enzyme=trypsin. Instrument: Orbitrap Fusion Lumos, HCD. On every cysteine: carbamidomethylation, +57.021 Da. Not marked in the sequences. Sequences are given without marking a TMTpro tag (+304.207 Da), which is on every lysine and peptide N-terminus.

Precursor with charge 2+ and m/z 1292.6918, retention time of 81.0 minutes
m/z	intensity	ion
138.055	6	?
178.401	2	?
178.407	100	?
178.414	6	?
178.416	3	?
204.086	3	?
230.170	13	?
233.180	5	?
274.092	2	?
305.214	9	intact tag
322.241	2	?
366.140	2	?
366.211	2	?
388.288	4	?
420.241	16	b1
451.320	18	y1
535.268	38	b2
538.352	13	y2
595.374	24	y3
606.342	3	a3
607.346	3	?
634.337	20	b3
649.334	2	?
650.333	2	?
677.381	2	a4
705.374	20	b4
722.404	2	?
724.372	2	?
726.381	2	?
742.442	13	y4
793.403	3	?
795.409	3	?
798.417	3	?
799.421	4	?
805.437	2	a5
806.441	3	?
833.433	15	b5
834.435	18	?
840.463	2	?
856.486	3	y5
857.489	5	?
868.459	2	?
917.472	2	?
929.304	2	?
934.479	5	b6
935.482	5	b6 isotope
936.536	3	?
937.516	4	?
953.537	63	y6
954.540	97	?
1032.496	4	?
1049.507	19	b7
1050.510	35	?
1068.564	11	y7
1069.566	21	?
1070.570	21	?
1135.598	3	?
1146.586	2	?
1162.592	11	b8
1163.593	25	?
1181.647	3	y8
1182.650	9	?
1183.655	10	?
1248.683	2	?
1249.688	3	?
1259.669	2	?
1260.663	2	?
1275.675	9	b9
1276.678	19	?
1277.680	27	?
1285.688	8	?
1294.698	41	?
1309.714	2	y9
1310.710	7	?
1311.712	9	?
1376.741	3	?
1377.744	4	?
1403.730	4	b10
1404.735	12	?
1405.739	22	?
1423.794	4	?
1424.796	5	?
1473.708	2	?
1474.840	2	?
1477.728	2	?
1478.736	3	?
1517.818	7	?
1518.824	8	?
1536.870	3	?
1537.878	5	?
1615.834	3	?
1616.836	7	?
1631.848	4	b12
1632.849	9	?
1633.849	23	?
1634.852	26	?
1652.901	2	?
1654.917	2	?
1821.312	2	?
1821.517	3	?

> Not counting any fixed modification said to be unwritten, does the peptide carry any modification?
No, none.

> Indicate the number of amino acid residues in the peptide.
Length: 18 residues.

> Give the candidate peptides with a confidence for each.
DDVAQTDLLQIDPNFGSK, probability 99%

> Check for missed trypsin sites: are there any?
None present.

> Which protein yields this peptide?
Amino acid transporter heavy chain SLC3A2 (SLC3A2, P08195), residues 270 to 287.